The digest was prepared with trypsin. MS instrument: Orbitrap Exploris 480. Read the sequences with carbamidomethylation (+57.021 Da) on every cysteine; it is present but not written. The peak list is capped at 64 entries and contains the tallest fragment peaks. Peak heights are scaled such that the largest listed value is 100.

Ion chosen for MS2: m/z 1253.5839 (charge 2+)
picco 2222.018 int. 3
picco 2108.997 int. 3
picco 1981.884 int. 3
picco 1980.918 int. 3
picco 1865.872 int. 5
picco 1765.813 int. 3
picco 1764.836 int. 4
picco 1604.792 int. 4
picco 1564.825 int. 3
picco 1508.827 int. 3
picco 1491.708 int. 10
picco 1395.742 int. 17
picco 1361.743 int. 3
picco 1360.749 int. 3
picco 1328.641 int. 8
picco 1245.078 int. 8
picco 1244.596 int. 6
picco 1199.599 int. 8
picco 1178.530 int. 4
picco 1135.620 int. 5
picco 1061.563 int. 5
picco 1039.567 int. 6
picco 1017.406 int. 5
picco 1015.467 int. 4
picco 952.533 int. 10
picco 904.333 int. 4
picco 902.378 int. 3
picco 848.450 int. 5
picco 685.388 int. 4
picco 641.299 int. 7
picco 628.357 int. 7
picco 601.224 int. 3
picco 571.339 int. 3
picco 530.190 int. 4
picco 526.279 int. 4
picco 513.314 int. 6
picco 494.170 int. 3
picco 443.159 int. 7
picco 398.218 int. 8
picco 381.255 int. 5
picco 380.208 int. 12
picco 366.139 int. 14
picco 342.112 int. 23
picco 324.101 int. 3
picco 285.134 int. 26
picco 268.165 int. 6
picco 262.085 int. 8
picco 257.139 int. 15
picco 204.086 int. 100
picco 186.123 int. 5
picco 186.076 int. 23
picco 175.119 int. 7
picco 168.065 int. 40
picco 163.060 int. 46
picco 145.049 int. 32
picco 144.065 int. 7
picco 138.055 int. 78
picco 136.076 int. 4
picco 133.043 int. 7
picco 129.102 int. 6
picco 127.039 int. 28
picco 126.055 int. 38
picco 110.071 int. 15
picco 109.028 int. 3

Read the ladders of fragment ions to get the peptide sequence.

Precursor record: m/z 1253.5839 | charge 2+ | neutral mass 2505.153 Da.

y series read C-terminus first; origin at water plus a proton (19.018):
y1 175.119: +156.101 = R
y(n) 571.339: +396.220 = an unread stretch
y(n) 628.357: +57.018 = G
y(n) 952.533: +324.176 = an unread stretch
y(n) 1039.567: +87.034 = S
y(n) 1199.599: +160.032 = C(+57.02)
y(n) 1328.641: +129.042 = E
y(n) 1491.708: +163.067 = Y
y(n) 1604.792: +113.084 = L/I
y(n) 1764.836: +160.044 = C(+57.02)
y(n) 1865.872: +101.036 = T
y(n) 1980.918: +115.046 = D
From the final y ion to the full peptide (MH+): 525.24 = an unread stretch

b-ion series, N-terminus onward, starting at 1.007 (a proton):
b2 285.134: +284.127 = a gap that fits F + H (order open)
b3 398.218: +113.084 = L/I
b4 526.279: +128.061 = Q
b5 641.299: +115.020 = D
b7 902.378: +261.079 = a gap that fits C(+57.02) + T, or M(+15.99) + N (order open)
b8 1015.467: +113.089 = L/I
b9 1178.530: +163.063 = Y

What the steps support is [gap 284.127]LQDTCLYECS[gap 324.176]G[gap 396.220]R; they leave the rest open. L stands for leucine or isoleucine, which have the same mass.

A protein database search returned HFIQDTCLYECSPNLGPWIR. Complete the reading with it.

HF accounts for the 284.127 gap (calc. 284.127).
PNL accounts for the 324.176 gap (calc. 324.180).
PWI accounts for the 396.220 gap (calc. 396.216).
The peptide's calculated mass is 2505.157 Da.

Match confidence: 99%
Ion assignments: 110.071: Imm-H; 133.043: Imm-C(cam); 136.076: Imm-Y; 175.119: y1; 257.139: a2; 268.165: int(LGP); 285.134: b2; 380.208: b3-H2O; 398.218: b3; 526.279: b4; 571.339: y4; 628.357: y5; 641.299: b5; 902.378: b7; 952.533: y8; 1015.467: b8; 1039.567: y9; 1178.530: b9; 1199.599: y10; 1244.596: precursor-H2O++; 1245.078: precursor-NH3++; 1328.641: y11; 1491.708: y12; 1604.792: y13; 1764.836: y14; 1865.872: y15; 1980.918: y16; 2222.018: y18